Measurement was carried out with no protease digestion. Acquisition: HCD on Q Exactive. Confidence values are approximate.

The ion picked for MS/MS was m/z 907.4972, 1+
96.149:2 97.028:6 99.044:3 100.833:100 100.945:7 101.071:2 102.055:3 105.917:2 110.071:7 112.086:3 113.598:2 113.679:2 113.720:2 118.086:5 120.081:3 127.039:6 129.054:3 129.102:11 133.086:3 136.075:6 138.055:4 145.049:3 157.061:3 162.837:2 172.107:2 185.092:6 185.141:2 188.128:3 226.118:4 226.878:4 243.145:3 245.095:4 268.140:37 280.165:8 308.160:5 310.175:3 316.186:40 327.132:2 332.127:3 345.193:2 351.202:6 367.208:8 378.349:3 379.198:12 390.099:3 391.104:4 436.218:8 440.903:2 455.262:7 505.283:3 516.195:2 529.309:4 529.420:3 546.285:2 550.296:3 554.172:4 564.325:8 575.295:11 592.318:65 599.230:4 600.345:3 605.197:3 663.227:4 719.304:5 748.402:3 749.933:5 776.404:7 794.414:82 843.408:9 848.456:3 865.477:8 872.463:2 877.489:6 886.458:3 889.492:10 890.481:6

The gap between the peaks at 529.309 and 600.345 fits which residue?
The difference is 71.036, which corresponds to alanine (A), residue mass 71.037.

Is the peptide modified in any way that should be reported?
Yes. The peptide carries the following: cyclisation to pyroglutamate on the N-terminus.

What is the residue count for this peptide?
9 amino acid residues.

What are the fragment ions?
316.186 is y3; 529.309 is y5; 600.345 is y6; 308.160 is b3; 379.198 is b4; 436.218 is b5; 592.318 is b6; 776.404 is b8; 455.262 is y4-NH3; 575.295 is b6-NH3; 280.165 is a3; 351.202 is a4; 564.325 is a6; 889.492 is p-H2O; 101.071 is imm Q; 112.086 is imm R-NH3

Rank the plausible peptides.
[Gln->pyro-Glu]-QPVAGRPSL
How sure: secure, 98%

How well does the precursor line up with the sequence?
Since the calculated m/z is 907.4996, the error works out to -2.6 ppm.

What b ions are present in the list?
b3, b4, b5, b6 and b8.

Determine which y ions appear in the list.
y3, y5 and y6.

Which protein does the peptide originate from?
Neurolysin, mitochondrial (NLN, Q9BYT8), residues 478 to 486.